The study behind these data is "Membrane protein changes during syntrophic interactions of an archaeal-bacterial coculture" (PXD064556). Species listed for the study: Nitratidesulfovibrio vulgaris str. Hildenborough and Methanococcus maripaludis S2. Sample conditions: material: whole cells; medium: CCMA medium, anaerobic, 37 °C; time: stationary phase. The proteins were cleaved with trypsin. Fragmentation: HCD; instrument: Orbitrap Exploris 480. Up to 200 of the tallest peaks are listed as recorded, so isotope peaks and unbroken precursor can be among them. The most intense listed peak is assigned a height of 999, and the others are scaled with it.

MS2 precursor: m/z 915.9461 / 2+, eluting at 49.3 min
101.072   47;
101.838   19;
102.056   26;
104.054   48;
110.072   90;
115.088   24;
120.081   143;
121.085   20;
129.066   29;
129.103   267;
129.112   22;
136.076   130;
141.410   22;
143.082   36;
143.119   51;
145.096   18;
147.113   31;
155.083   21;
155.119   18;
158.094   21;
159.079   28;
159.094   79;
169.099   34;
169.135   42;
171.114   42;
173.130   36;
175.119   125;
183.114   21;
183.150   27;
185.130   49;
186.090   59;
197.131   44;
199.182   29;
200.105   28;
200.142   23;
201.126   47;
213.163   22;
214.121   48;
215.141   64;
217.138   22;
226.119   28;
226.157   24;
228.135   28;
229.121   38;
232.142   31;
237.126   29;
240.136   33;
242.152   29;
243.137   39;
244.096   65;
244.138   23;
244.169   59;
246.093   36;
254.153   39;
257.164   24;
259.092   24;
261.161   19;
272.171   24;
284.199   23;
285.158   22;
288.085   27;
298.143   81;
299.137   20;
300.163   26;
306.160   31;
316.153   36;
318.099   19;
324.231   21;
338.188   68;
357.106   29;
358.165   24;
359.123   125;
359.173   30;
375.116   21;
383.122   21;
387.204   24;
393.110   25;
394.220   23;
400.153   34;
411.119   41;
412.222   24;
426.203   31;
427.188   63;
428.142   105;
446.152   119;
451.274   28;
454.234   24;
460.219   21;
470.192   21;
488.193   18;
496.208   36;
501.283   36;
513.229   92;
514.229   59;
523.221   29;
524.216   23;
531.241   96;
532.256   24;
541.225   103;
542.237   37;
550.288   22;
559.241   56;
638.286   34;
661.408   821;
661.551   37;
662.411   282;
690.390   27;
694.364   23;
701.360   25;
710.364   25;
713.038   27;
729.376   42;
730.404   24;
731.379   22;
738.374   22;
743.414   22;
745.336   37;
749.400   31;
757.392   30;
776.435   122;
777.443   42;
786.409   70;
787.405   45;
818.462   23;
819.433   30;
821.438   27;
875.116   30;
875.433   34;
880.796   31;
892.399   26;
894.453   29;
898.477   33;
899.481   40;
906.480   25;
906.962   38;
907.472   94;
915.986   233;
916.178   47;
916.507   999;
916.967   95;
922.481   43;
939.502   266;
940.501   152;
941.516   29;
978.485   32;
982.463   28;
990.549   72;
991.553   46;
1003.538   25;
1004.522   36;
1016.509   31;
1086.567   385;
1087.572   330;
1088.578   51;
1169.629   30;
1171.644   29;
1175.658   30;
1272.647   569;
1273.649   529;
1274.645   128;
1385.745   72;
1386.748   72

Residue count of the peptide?
Residue count: 15.

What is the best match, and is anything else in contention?
AGDDSIWFYDPLLYR (very high)

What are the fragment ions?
[(661.408, "y5"), (1272.647, "y9"), (1273.649, "y9+i"), (1086.567, "y8"), (1087.572, "y8+i"), (662.411, "y5+i"), (939.502, "y7"), (940.501, "y7+i"), (120.081, "immonium F"), (136.076, "immonium Y"), (1274.645, "y9+2i"), (175.119, "y1"), (359.123, "b4"), (776.435, "y6"), (446.152, "b5"), (428.142, "b5-18"), (541.225, "b6-18"), (298.143, "int. DSI-18"), (159.094, "immonium W"), (1386.748, "y10+i"), (1385.745, "y10"), (338.188, "y2"), (244.096, "b3"), (559.241, "b6"), (1088.578, "y8+2i"), (101.072, "a2"), (201.126, "int. SI"), (922.481, "y7-17"), (777.443, "y6+i"), (745.336, "b7"), (173.130, "int. SI-28"), (316.153, "int. DSI"), (129.066, "b2"), (523.221, "int. FYDP"), (451.274, "y3"), (288.085, "int. GDD"), (892.399, "b8"), (387.204, "int. SIW"), (183.114, "int. SI-18"), (158.094, "y1-17"), (375.116, "int. GDDS"), (324.231, "int. PLL"), (121.085, "immonium F+i"), (318.099, "int. DDS")]

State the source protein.
Uncharacterized protein (DVU_0501, Q72ER8, Nitratidesulfovibrio vulgaris), residues 112 to 126.